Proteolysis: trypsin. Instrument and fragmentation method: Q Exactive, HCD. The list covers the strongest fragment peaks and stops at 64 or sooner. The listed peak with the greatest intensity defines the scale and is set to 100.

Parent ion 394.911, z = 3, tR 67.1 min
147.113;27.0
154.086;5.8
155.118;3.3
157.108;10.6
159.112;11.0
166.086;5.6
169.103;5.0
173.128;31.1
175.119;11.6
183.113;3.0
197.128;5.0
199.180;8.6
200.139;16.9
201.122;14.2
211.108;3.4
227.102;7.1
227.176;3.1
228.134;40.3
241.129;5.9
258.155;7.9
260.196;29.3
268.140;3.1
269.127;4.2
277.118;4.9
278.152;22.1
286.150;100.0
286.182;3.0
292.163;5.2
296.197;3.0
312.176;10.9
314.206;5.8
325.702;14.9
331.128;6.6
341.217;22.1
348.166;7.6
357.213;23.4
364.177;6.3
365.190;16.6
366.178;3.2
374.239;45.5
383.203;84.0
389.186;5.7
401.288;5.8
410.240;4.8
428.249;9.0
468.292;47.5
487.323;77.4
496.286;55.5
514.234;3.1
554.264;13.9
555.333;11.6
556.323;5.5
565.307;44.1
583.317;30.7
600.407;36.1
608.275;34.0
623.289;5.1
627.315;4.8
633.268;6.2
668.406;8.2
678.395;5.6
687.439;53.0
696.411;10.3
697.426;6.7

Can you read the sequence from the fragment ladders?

At charge 3+, a precursor m/z of 394.911 gives a neutral mass of 1181.711 Da.

y ions, from the C-terminus, starting at water plus a proton (19.018):
y1 147.113: +128.095 = K
y2 260.196: +113.083 = L/I
y3 374.239: +114.043 = N
y4 487.323: +113.084 = L/I
y5 600.407: +113.084 = L/I
y6 687.439: +87.032 = S
Remainder from the last y ion to MH+: 495.28 = a gap that this step does not resolve

b series, N-terminal residue first, counted from a proton (1.007):
b2 286.150: +285.143 = possibly E + R, or V + W
b3 383.203: +97.053 = P
b4 496.286: +113.083 = L/I
b5 583.317: +87.031 = S

Putting the steps together: (285.143 Da)PLSLLNLK. This is not a full sequence. Read L as L or I.

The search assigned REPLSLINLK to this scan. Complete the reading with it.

285.143 Da is RE, whose residues add up to 285.144.
Total: 1181.713 Da calculated, 1181.711 Da from the precursor.

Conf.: firm, 99%
Fragment annotation:
y1 147.113
internal LS-CO 173.128
internal LS-H2O 183.113
internal LI-CO 199.180
internal IN-CO 200.139
internal LS 201.122
internal EP 227.102
internal LI 227.176
internal IN 228.134
a2 258.155
y2 260.196
b2-H2O 268.140
b2-NH3 269.127
b2 286.150
b5^2 292.163
internal LSL-H2O 296.197
internal LSL 314.206
internal LIN 341.217
y3-NH3 357.213
b3-H2O 365.190
b3-NH3 366.178
y3 374.239
b3 383.203
internal SLIN 428.249
a4 468.292
y4 487.323
b4 496.286
b5-H2O 565.307
b5 583.317
y5 600.407
b6-H2O 678.395
y6 687.439